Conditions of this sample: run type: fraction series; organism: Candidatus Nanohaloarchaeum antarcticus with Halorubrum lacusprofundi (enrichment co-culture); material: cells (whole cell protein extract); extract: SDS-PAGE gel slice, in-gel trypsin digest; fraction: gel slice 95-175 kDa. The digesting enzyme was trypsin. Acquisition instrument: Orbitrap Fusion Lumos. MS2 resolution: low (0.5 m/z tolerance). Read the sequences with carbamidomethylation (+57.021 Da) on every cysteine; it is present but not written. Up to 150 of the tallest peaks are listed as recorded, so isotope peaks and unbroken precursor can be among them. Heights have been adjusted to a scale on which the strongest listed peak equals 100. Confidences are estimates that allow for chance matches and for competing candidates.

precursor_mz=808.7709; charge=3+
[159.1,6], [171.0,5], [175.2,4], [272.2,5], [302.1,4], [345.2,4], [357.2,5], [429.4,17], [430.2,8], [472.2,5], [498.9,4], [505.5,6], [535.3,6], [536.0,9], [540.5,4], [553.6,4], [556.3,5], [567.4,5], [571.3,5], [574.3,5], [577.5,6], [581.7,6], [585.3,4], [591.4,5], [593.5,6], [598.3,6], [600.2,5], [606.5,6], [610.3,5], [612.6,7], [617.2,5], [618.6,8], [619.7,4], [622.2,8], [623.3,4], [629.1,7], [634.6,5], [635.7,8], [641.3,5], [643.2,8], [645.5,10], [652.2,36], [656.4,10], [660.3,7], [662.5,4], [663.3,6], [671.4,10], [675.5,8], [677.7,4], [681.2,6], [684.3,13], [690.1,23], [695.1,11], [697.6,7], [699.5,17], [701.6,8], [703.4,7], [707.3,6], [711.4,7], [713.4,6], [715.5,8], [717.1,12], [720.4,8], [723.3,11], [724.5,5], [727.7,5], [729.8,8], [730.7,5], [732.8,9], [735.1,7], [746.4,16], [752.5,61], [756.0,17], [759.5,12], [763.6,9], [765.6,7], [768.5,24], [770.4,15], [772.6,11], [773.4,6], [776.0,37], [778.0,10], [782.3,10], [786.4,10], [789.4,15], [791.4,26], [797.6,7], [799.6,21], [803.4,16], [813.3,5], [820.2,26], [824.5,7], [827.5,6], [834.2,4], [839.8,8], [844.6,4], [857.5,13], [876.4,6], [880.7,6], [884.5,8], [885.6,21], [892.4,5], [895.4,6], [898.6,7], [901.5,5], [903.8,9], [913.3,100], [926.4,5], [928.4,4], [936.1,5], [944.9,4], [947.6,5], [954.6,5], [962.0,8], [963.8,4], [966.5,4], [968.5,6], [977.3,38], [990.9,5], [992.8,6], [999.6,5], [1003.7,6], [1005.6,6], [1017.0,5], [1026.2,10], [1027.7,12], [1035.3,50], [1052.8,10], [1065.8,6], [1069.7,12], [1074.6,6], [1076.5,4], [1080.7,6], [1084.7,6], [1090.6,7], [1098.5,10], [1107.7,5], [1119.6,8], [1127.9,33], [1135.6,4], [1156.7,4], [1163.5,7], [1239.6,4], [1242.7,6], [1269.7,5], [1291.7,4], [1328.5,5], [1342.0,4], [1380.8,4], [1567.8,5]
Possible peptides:
1. VAWDKGEQIQSIPDAIGTALRR: 99%
Modifications: none | Chemical formula: C106H174N32O33 | Precursor mass error: -0.5 ppm | Cleavages seen: 13 of 21
Ion assignments: 159.1 [imm W], 171.0 [b2], 175.2 [y1], 357.2 [b3], 429.4 [y8^2+], 472.2 [b4], 600.2 [b5], 635.7 [y12^2+], 652.2 [y18^3+], 656.4 [y6-17], 699.5 [y13^2+], 752.5 [y20^3+], 756.0 [y14^2+], 768.5 [y7-18 or b7-18], 776.0 [y21^3+], 786.4 [y7 or b7], 820.2 [y15^2+ or b15^2+], 857.5 [y8], 884.5 [y16^2+], 913.3 [y17^2+], 977.3 [y18^2+], 1027.7 [b9], 1069.7 [y10], 1127.9 [y20^2+], 1242.7 [b11], 1269.7 [y12], 1567.8 [b14]